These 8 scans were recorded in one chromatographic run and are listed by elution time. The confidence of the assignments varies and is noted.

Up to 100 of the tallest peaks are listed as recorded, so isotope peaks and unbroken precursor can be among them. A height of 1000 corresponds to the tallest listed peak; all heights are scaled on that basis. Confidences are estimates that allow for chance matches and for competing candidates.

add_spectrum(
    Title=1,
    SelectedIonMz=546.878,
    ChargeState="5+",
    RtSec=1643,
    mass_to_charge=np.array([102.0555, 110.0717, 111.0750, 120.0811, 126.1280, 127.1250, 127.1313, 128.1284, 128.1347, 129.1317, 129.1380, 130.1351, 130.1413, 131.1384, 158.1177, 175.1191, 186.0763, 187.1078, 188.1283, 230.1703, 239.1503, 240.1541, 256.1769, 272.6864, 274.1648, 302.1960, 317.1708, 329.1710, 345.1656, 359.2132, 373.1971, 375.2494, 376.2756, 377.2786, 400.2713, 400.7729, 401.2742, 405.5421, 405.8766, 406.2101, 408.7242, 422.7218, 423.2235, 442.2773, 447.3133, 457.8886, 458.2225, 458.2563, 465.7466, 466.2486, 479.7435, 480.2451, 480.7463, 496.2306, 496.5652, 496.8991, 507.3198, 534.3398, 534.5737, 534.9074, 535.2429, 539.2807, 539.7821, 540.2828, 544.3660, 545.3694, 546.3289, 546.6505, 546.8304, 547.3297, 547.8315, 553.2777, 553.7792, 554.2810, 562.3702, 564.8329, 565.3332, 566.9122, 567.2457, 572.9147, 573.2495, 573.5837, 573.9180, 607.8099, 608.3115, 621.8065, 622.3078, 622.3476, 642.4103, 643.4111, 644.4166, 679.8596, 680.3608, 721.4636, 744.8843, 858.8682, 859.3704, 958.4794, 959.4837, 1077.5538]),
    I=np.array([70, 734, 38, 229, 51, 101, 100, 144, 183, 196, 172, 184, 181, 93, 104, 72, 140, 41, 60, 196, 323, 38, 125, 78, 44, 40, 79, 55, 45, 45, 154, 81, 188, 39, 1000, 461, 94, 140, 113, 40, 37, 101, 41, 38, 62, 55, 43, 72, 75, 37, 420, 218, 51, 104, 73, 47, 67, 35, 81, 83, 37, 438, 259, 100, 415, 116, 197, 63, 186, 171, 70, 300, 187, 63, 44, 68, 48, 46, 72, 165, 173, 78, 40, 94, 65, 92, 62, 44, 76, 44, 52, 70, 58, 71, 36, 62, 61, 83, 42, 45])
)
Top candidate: [TMT6plex]-EREAENFHEDDDVDVRPAK[TMT6plex] at M+1
Assignment confidence: 0.99
Calculated monoisotopic mass: 2728.3458 Da
Labelled peaks: 400.2713 = y5 2+; 110.0717 = immonium H; 400.7729 = y5 2+ M+1; 479.7435 = b6 2+; 544.3660 = y3; 553.2777 = b7 2+; 120.0811 = immonium F; 480.2451 = b6 2+ M+1; 230.1703 = tag ion; 129.1317 = reporter ion; 376.2756 = y1; 553.7792 = b7 2+ M+1; 130.1351 = reporter ion; 128.1347 = reporter ion; 130.1413 = reporter ion; 573.2495 = b12 3+ M+1; 129.1380 = reporter ion; 572.9147 = b12 3+; 128.1284 = reporter ion; 256.1769 = internal-VR; 545.3694 = y3 M+1; 496.2306 = b10 3+; 127.1250 = reporter ion; 422.7218 = b5 2+; 127.1313 = reporter ion; 401.2742 = y5 2+ M+2; 131.1384 = reporter ion; 621.8065 = b8 2+; 534.9074 = b11 3+ M+1; 958.4794 = b6; 534.5737 = b11 3+; 573.5837 = b12 3+ M+2; 272.6864 = y3 2+; 496.5652 = b10 3+ M+1; 679.8596 = y10 2+; 102.0555 = immonium E; 564.8329 = y8 2+; 507.3198 = y7 2+; 554.2810 = b7 2+ M+2; 858.8682 = b12 2+; 622.3078 = b8 2+ M+1; 447.3133 = y2; 859.3704 = b12 2+ M+1; 680.3608 = y10 2+ M+1; 457.8886 = b9 3+; 126.1280 = reporter ion; 480.7463 = b6 2+ M+2; 565.3332 = y8 2+ M+1; 496.8991 = b10 3+ M+2; 359.2132 = b1; 622.3476 = y9 2+; 458.2225 = b9 3+ M+1; 959.4837 = b6 M+1; 423.2235 = b5 2+ M+1; 573.9180 = b12 3+ M+3; 377.2786 = y1 M+1; 111.0750 = immonium H M+1; 535.2429 = b11 3+ M+2

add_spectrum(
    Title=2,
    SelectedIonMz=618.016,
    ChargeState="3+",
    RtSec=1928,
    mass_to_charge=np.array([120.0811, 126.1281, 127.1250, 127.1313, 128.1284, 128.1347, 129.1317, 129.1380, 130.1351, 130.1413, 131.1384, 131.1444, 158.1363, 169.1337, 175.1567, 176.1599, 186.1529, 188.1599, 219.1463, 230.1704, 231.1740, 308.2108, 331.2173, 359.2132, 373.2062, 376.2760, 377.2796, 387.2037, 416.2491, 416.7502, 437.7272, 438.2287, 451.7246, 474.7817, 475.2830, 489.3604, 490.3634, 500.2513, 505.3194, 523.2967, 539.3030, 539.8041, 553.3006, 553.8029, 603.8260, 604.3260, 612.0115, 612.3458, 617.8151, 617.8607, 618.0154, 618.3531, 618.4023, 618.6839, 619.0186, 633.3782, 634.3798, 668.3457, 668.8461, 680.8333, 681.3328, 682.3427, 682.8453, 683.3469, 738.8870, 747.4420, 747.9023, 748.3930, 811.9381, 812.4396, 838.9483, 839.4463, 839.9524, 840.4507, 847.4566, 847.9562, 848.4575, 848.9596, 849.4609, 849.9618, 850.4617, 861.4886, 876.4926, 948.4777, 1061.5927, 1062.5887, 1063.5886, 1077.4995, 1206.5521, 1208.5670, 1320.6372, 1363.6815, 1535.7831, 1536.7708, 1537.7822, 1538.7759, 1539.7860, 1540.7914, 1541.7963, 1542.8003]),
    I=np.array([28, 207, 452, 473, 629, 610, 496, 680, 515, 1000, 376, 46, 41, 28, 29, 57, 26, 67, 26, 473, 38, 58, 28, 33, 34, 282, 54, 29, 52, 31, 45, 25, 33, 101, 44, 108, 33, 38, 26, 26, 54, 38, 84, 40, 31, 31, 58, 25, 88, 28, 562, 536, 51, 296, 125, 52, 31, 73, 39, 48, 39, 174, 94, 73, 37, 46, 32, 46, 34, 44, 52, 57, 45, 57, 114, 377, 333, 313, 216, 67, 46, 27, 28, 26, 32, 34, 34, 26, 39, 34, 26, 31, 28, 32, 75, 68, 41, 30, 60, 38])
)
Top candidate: [TMT6plex]-ED[Dehydrated]K[TMT6plex]YEEEIK[TMT6plex]
Assignment confidence: 0.80
Labelled peaks: 130.1413 = reporter ion; 129.1380 = reporter ion; 128.1284 = reporter ion; 128.1347 = reporter ion; 618.0154 = parent 3+; 618.3531 = parent 3+ M+1; 130.1351 = reporter ion; 129.1317 = reporter ion; 127.1313 = reporter ion; 230.1704 = tag ion; 127.1250 = reporter ion; 131.1384 = reporter ion; 618.6839 = parent 3+ M+2; 376.2760 = y1; 126.1281 = reporter ion; 682.3427 = b7 2+; 619.0186 = parent 3+ M+3; 489.3604 = y2; 682.8453 = b7 2+ M+1; 553.3006 = b5 2+; 683.3469 = b7 2+ M+2; 612.0115 = parent-H2O 3+; 377.2796 = y1 M+1; 747.4420 = y4; 131.1444 = reporter ion; 553.8029 = b5 2+ M+1; 231.1740 = tag ion M+1; 738.8870 = b8 2+; 490.3634 = y2 M+1; 359.2132 = b1; 1363.6815 = b7; 331.2173 = a1; 876.4926 = y5; 612.3458 = parent-H2O 3+ M+1

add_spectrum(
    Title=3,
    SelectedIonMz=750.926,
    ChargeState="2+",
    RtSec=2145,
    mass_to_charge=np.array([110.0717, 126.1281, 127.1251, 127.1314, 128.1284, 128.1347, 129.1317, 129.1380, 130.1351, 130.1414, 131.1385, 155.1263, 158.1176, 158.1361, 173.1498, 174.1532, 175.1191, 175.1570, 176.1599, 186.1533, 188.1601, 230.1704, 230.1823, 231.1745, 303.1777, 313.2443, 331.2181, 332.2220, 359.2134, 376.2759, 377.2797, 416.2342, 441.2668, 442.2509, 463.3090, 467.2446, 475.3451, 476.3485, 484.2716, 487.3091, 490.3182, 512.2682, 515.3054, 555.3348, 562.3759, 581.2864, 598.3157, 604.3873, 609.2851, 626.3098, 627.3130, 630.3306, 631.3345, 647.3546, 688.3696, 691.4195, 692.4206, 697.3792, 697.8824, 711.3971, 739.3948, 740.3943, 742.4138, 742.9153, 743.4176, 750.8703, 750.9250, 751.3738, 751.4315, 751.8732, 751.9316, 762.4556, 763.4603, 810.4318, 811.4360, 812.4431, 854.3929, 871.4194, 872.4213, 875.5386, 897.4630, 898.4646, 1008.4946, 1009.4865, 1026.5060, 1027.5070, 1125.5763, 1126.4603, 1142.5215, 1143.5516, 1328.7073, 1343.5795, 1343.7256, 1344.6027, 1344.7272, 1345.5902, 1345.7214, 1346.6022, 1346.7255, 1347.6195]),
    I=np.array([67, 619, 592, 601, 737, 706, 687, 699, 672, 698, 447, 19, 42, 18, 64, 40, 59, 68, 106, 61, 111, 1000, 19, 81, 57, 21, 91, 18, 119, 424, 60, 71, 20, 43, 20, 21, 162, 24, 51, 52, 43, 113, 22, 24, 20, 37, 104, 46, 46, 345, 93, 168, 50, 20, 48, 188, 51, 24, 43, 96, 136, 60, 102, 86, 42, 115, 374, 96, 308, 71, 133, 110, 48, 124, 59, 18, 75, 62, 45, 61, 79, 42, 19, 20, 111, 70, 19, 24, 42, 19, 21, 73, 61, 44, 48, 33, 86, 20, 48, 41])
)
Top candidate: unknown

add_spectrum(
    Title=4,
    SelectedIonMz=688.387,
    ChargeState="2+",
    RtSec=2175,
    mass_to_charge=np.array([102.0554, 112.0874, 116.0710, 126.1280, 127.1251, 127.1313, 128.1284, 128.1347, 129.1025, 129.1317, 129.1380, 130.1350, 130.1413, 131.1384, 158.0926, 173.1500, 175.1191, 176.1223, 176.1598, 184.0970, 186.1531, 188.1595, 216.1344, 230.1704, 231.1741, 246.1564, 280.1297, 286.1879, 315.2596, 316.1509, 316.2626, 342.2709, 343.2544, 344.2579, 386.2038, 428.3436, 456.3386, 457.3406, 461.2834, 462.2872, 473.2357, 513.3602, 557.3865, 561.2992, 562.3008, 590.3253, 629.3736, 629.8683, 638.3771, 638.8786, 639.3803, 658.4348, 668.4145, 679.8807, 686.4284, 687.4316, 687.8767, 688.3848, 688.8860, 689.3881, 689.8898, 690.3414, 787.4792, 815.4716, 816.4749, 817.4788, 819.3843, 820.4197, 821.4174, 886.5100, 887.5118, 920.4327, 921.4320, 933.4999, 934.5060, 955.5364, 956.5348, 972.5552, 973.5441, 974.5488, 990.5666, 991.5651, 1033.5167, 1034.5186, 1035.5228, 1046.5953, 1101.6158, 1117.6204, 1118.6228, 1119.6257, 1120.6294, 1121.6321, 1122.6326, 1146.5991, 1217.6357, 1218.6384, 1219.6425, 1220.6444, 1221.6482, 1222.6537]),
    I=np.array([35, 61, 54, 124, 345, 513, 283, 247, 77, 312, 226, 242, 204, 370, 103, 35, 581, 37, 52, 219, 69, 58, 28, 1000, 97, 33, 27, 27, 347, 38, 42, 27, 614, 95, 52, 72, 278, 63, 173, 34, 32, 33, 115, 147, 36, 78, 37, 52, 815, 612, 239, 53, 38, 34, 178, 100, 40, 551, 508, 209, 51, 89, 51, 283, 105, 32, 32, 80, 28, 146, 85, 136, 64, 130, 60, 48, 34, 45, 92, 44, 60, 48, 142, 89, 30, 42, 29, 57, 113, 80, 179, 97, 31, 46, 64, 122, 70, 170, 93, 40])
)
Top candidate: [TMT6plex]-LITEEASK[Succinyl]R
Assignment confidence: 0.90
Calculated monoisotopic mass: 1374.7557 Da
Labelled peaks: 230.1704 = tag ion; 343.2544 = b1; 175.1191 = y1; 688.3848 = parent 2+; 127.1313 = reporter ion; 688.8860 = parent 2+ M+1; 131.1384 = reporter ion; 315.2596 = a1; 127.1251 = reporter ion; 129.1317 = reporter ion; 815.4716 = b5; 128.1284 = reporter ion; 456.3386 = b2; 128.1347 = reporter ion; 130.1350 = reporter ion; 129.1380 = reporter ion; 689.3881 = parent 2+ M+2; 130.1413 = reporter ion; 686.4284 = b4; 561.2992 = y4; 886.5100 = b6; 1033.5167 = y8; 920.4327 = y7; 126.1280 = reporter ion; 557.3865 = b3; 816.4749 = b5 M+1; 158.0926 = y1-NH3; 687.4316 = b4 M+1; 231.1741 = tag ion M+1; 344.2579 = b1 M+1; 973.5441 = b7; 1034.5186 = y8 M+1; 690.3414 = y5; 887.5118 = b6 M+1; 428.3436 = a2; 921.4320 = y7 M+1; 457.3406 = b2 M+1; 112.0874 = immonium R-NH3; 658.4348 = a4; 386.2038 = y2-NH3; 787.4792 = a5; 689.8898 = parent 2+ M+3; 955.5364 = b7-H2O; 974.5488 = b7 M+1; 316.2626 = a1 M+1; 316.1509 = internal-SK[Succinyl]; 668.4145 = b4-H2O; 176.1223 = y1 M+1; 562.3008 = y4 M+1; 102.0554 = immonium E; 956.5348 = b7-H2O M+1; 473.2357 = y3-NH3; 817.4788 = b5 M+2; 819.3843 = y6; 1035.5228 = y8 M+2

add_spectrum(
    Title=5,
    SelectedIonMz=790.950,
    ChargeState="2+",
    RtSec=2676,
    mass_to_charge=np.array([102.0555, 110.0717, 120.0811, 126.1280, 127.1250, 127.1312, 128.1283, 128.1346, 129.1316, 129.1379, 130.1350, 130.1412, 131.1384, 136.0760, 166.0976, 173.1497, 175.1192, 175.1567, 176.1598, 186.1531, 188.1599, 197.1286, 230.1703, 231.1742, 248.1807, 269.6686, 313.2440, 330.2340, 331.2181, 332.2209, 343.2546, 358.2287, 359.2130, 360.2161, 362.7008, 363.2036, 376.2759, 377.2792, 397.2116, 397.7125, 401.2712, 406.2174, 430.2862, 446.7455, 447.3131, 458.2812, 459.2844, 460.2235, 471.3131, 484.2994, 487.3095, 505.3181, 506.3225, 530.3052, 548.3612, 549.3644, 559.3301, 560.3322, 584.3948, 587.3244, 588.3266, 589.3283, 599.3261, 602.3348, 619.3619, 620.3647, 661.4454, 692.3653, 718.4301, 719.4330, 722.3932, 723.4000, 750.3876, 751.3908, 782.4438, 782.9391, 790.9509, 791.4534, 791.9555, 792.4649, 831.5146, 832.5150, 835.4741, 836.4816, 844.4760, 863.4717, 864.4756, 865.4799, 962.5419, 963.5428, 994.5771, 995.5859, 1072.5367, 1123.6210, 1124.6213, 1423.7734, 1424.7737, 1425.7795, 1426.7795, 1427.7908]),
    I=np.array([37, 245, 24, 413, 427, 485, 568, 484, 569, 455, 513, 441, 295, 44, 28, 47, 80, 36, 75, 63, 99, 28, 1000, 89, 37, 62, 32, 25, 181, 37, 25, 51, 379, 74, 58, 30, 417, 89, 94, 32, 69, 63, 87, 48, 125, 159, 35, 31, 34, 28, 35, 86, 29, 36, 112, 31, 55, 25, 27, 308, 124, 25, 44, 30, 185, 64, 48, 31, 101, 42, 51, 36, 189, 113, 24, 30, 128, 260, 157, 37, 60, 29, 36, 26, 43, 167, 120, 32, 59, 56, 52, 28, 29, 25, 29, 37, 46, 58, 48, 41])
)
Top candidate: [TMT6plex]-Q[Deamidated]VEYLVNEK[TMT6plex]
Assignment confidence: 0.99
Calculated monoisotopic mass: 1579.8863 Da
Labelled peaks: 230.1703 = tag ion; 129.1316 = reporter ion; 128.1283 = reporter ion; 130.1350 = reporter ion; 127.1312 = reporter ion; 128.1346 = reporter ion; 129.1379 = reporter ion; 130.1412 = reporter ion; 127.1250 = reporter ion; 376.2759 = y1; 126.1280 = reporter ion; 359.2130 = b1; 587.3244 = b3; 131.1384 = reporter ion; 750.3876 = b4; 619.3619 = y3; 331.2181 = a1; 863.4717 = b5; 458.2812 = b2; 790.9509 = parent 2+; 588.3266 = b3 M+1; 864.4756 = b5 M+1; 751.3908 = b4 M+1; 718.4301 = y4; 231.1742 = tag ion M+1; 377.2792 = y1 M+1; 430.2862 = a2; 505.3181 = y2; 360.2161 = b1 M+1; 620.3647 = y3 M+1; 831.5146 = y5; 962.5419 = b6; 963.5428 = b6 M+1; 559.3301 = a3; 994.5771 = y6; 722.3932 = a4; 136.0760 = immonium Y; 719.4330 = y4 M+1; 102.0555 = immonium E; 332.2209 = a1 M+1; 835.4741 = a5; 723.4000 = a4 M+1; 459.2844 = b2 M+1; 487.3095 = y2-H2O; 865.4799 = b5 M+2; 782.9391 = parent-NH3 2+ M+1; 602.3348 = y3-NH3; 506.3225 = y2 M+1; 1124.6213 = y7 M+1; 832.5150 = y5 M+1; 995.5859 = y6 M+1; 836.4816 = a5 M+1; 560.3322 = a3 M+1; 589.3283 = b3 M+2; 1123.6210 = y7; 782.4438 = parent-NH3 2+

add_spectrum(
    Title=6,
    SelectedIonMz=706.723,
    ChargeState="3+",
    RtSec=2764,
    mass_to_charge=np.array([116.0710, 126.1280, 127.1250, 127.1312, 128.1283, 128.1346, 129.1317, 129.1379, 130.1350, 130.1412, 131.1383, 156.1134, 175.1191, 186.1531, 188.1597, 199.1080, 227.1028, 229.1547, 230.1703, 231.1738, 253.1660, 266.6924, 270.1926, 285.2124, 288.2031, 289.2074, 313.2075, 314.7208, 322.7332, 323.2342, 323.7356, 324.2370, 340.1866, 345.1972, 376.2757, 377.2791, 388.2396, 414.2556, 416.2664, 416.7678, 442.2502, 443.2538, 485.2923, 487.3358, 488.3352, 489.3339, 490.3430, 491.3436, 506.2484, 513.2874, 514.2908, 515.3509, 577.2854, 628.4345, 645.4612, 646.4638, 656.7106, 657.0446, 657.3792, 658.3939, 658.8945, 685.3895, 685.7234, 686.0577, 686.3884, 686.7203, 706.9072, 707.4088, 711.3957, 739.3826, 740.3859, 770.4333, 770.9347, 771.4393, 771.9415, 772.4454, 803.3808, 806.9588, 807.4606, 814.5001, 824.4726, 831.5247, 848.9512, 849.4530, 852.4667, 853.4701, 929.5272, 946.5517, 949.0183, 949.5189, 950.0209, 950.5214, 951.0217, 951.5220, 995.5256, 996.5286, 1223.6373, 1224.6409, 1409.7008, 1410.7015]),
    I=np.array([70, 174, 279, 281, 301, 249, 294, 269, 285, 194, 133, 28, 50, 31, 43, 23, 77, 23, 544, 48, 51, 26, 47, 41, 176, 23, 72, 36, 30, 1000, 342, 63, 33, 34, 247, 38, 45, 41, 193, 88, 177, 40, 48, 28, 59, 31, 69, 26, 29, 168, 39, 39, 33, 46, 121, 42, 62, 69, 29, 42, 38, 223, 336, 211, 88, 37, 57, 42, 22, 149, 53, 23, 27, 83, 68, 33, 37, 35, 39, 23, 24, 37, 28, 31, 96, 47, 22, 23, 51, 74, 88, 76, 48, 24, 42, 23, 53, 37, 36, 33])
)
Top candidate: [TMT6plex]-M[Oxidation]EAPEIE[Methyl]LDADLRK[TMT6plex]
Assignment confidence: 0.90
Calculated monoisotopic mass: 2117.1444 Da
Labelled peaks: 323.2342 = y3 2+; 230.1703 = tag ion; 323.7356 = y3 2+ M+1; 685.7234 = parent-CH4SO 3+ M+1; 128.1283 = reporter ion; 129.1317 = reporter ion; 130.1350 = reporter ion; 127.1312 = reporter ion; 127.1250 = reporter ion; 129.1379 = reporter ion; 128.1346 = reporter ion; 376.2757 = y1; 685.3895 = parent-CH4SO 3+; 686.0577 = parent-CH4SO 3+ M+2; 130.1412 = reporter ion; 416.2664 = y5 2+; 442.2502 = b2-CH4SO; 126.1280 = reporter ion; 513.2874 = b3-CH4SO; 739.3826 = b5-CH4SO; 131.1383 = reporter ion; 645.4612 = y3; 852.4667 = b6-CH4SO; 686.3884 = parent-CH4SO 3+ M+3; 416.7678 = y5 2+ M+1; 771.4393 = y11 2+; 771.9415 = y11 2+ M+1; 324.2370 = y3 2+ M+2; 1223.6373 = b9-CH4SO; 740.3859 = b5-CH4SO M+1; 231.1738 = tag ion M+1; 853.4701 = b6-CH4SO M+1; 628.4345 = y3-NH3; 658.3939 = y9 2+; 646.4638 = y3 M+1; 995.5256 = b7-CH4SO; 443.2538 = b2-CH4SO M+1; 515.3509 = y2-NH3; 514.2908 = b3-CH4SO M+1; 807.4606 = y12 2+ M+1; 377.2791 = y1 M+1; 658.8945 = y9 2+ M+1; 1224.6409 = b9-CH4SO M+1; 831.5247 = y5; 803.3808 = b5; 1409.7008 = b11-CH4SO; 314.7208 = y3-NH3 2+; 806.9588 = y12 2+; 340.1866 = internal-PEI; 577.2854 = b3; 772.4454 = y11 2+ M+2; 1410.7015 = b11-CH4SO M+1; 506.2484 = b2; 266.6924 = y2 2+; 996.5286 = b7-CH4SO M+1; 946.5517 = y6; 814.5001 = y5-NH3; 929.5272 = y6-NH3

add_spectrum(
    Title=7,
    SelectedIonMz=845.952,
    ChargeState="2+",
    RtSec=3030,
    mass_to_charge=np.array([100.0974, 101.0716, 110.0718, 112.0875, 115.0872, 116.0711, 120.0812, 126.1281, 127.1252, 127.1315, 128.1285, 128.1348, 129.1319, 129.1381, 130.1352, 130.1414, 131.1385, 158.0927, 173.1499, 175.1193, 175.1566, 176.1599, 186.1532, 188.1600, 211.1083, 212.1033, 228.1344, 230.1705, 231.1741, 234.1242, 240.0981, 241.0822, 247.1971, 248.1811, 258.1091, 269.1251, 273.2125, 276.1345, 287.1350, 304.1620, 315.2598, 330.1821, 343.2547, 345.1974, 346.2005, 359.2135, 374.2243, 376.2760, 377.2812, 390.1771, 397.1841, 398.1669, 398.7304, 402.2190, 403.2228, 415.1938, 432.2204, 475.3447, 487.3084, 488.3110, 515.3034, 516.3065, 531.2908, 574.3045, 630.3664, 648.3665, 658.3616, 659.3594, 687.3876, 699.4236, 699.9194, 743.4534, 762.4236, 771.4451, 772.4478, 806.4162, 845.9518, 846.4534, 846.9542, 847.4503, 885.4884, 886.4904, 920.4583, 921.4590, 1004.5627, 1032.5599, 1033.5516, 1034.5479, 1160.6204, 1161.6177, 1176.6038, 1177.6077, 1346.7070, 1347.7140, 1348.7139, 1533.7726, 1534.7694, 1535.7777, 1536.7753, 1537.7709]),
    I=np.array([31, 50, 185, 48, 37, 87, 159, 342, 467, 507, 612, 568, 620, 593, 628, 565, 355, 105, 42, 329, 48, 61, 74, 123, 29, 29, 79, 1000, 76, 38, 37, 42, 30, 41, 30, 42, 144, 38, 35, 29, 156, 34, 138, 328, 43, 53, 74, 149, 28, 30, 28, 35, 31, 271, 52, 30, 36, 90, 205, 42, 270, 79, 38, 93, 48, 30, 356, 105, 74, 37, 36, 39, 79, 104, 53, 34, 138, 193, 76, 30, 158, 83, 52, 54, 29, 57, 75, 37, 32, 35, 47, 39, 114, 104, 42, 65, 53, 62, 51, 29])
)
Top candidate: [TMT6plex]-DGIE[Methyl]INFQVQER
Assignment confidence: 0.90
Calculated monoisotopic mass: 1689.8889 Da
Labelled peaks: 230.1705 = tag ion; 130.1352 = reporter ion; 129.1319 = reporter ion; 128.1285 = reporter ion; 129.1381 = reporter ion; 128.1348 = reporter ion; 130.1414 = reporter ion; 127.1315 = reporter ion; 127.1252 = reporter ion; 658.3616 = b4; 131.1385 = reporter ion; 126.1281 = reporter ion; 175.1193 = y1; 345.1974 = b1; 402.2190 = b2; 515.3034 = b3; 487.3084 = a3; 846.4534 = parent 2+ M+1; 120.0812 = immonium F; 885.4884 = b6; 845.9518 = parent 2+; 1346.7070 = y11; 158.0927 = y1-NH3; 659.3594 = b4 M+1; 771.4451 = b5; 1347.7140 = y11 M+1; 886.4904 = b6 M+1; 516.3065 = b3 M+1; 228.1344 = internal-IN; 231.1741 = tag ion M+1; 846.9542 = parent 2+ M+2; 1033.5516 = y8; 374.2243 = a2; 1032.5599 = b7; 921.4590 = y7 M+1; 772.4478 = b5 M+1; 403.2228 = b2 M+1; 920.4583 = y7; 101.0716 = immonium Q; 112.0875 = immonium R-NH3; 630.3664 = a4; 1176.6038 = y9; 346.2005 = b1 M+1; 488.3110 = a3 M+1; 1348.7139 = y11 M+2; 1177.6077 = y9 M+1; 743.4534 = a5; 276.1345 = internal-FQ; 531.2908 = y4; 240.0981 = internal-QE-H2O; 1034.5479 = y8 M+1; 432.2204 = y3; 287.1350 = y2-NH3; 1161.6177 = b8 M+1; 806.4162 = y6; 1160.6204 = b8; 390.1771 = internal-NFQ; 415.1938 = y3-NH3; 258.1091 = internal-QE; 847.4503 = parent 2+ M+3; 1004.5627 = a7; 304.1620 = y2

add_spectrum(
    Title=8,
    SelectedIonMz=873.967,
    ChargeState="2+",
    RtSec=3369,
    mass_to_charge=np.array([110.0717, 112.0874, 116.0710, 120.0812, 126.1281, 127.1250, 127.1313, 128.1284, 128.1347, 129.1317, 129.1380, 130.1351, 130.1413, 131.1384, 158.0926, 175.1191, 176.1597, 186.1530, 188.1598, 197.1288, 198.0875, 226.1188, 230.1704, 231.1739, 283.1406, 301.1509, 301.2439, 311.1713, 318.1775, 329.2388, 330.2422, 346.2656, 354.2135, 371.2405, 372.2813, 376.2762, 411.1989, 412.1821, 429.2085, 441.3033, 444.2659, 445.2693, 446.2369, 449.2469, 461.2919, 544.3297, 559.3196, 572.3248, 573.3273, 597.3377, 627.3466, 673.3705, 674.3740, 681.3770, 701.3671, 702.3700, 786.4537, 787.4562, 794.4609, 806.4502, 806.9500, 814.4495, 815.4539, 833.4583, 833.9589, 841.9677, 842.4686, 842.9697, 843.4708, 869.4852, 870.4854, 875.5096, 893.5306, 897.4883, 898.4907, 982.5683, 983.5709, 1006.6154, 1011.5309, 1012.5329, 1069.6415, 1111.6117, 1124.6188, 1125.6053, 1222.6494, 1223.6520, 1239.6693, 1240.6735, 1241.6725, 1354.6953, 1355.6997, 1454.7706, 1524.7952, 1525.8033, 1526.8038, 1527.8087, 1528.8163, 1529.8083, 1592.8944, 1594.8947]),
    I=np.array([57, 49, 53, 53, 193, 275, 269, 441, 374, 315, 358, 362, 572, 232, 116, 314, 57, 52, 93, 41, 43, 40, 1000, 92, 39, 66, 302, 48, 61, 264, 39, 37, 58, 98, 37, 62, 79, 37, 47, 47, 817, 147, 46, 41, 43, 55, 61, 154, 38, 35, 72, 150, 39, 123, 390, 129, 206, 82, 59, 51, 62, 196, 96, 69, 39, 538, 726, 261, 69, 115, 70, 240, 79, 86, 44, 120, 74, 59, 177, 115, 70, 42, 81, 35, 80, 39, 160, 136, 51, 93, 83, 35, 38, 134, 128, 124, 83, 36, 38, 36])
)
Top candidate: [TMT6plex]-VDQEIM[Oxidation]NIIQE[Methyl]R
Assignment confidence: 0.90
Calculated monoisotopic mass: 1745.9185 Da
Labelled peaks: 230.1704 = tag ion; 444.2659 = b2; 842.4686 = parent-CH4SO 2+ M+1; 130.1413 = reporter ion; 841.9677 = parent-CH4SO 2+; 128.1284 = reporter ion; 701.3671 = b4; 128.1347 = reporter ion; 130.1351 = reporter ion; 129.1380 = reporter ion; 129.1317 = reporter ion; 175.1191 = y1; 301.2439 = a1; 127.1250 = reporter ion; 127.1313 = reporter ion; 329.2388 = b1; 842.9697 = parent-CH4SO 2+ M+2; 131.1384 = reporter ion; 786.4537 = y6; 814.4495 = b5; 126.1281 = reporter ion; 1011.5309 = b7-CH4SO; 1239.6693 = y10-CH4SO; 572.3248 = b3; 673.3705 = a4; 445.2693 = b2 M+1; 1240.6735 = y10-CH4SO M+1; 702.3700 = b4 M+1; 982.5683 = y8-CH4SO; 158.0926 = y1-NH3; 1012.5329 = b7-CH4SO M+1; 869.4852 = y7-CH4SO; 815.4539 = b5 M+1; 1354.6953 = y11-CH4SO; 231.1739 = tag ion M+1; 897.4883 = b6-CH4SO; 1355.6997 = y11-CH4SO M+1; 787.4562 = y6 M+1; 1124.6188 = b8-CH4SO; 983.5709 = y8-CH4SO M+1; 870.4854 = y7-CH4SO M+1; 843.4708 = parent-CH4SO 2+ M+3; 301.1509 = y2-NH3; 559.3196 = y4; 318.1775 = y2; 544.3297 = a3; 1241.6725 = y10-CH4SO M+2; 112.0874 = immonium R-NH3; 429.2085 = y3-NH3; 446.2369 = y3; 898.4907 = b6-CH4SO M+1; 1111.6117 = y9-CH4SO; 330.2422 = b1 M+1; 674.3740 = a4 M+1; 573.3273 = b3 M+1

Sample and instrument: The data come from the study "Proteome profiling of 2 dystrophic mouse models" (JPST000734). The origin of the sample is Mus musculus. The sample: strain: C57BL/6 background; material: tibialis anterior muscle; health: mixed: healthy and Duchenne muscular dystrophy models; time: 16 weeks of age; multiplexed genotypes: wild type, mdx, mdx52 (3 mice each); fraction: IEF fraction 35. The sample was digested using trypsin. The instrument was Q Exactive, and the fragmentation method was HCD.